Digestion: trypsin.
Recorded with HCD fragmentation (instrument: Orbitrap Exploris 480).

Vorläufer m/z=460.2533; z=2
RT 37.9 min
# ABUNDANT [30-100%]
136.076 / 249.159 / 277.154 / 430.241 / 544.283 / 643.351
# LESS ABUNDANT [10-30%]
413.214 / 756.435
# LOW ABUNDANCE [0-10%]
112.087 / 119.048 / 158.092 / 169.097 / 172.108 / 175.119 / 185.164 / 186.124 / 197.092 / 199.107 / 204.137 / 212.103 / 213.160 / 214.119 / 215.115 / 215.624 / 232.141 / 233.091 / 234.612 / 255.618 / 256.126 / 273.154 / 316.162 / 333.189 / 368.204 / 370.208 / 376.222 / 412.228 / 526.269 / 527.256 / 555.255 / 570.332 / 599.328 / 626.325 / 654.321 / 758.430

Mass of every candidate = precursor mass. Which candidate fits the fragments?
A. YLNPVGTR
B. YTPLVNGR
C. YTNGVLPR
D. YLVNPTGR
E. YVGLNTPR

YLVNPTGR, candidate D. The b and y ions that match come to 5 for A, 3 for B, 2 for C, 10 for D and 2 for E.

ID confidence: near certain, 99%
Fragment assignments: imm. R-NH3 112.087; imm. Y 136.076; y1-NH3 158.092; y1 175.119; internal-LV-CO 185.164; internal-VN-CO 186.124; internal-PT 199.107; internal-NP 212.103; internal-LV 213.160; internal-VN 214.119; y2-NH3 215.115; y4^2+ 215.624; y2 232.141; a2 249.159; b2 277.154; y3-NH3 316.162; y3 333.189; y7-NH3^2+ 370.208; b3 376.222; y4-H2O 412.228; y4-NH3 413.214; y4 430.241; y5-H2O 526.269; y5-NH3 527.256; y5 544.283; y6-NH3 626.325; y6 643.351; y7 756.435